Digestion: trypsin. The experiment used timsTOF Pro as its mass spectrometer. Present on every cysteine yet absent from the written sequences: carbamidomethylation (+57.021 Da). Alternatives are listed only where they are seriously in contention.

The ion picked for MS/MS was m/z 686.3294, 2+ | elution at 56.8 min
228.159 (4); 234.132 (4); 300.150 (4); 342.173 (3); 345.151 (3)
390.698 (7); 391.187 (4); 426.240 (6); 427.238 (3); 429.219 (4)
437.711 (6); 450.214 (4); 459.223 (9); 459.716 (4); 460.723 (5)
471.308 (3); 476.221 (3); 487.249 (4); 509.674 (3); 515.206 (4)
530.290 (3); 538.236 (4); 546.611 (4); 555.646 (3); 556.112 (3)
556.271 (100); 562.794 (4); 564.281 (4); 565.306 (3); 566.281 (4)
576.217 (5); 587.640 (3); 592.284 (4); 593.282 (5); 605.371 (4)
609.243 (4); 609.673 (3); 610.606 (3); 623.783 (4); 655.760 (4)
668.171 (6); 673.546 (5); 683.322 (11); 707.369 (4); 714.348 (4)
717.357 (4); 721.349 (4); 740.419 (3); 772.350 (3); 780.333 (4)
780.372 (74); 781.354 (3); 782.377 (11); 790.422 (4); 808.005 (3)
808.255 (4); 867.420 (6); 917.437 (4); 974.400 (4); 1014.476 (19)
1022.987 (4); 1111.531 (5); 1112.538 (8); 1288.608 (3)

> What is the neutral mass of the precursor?
That works out to 1370.644 Da: (m/z − 1.00728) × 2.

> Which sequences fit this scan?
1) PYPPHPPCPPGR 99%

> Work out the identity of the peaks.
556.271 (y10++) | 780.372 (y7) | 1014.476 (y9) | 683.322 (y6) | 459.223 (y8++) | 390.698 (y7++) | 426.240 (y4) | 1111.531 (y10) | 429.219 (int(PPHP)) | 592.284 (b5) | 917.437 (y8) | 342.173 (y6++)

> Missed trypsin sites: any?
No missed cleavages.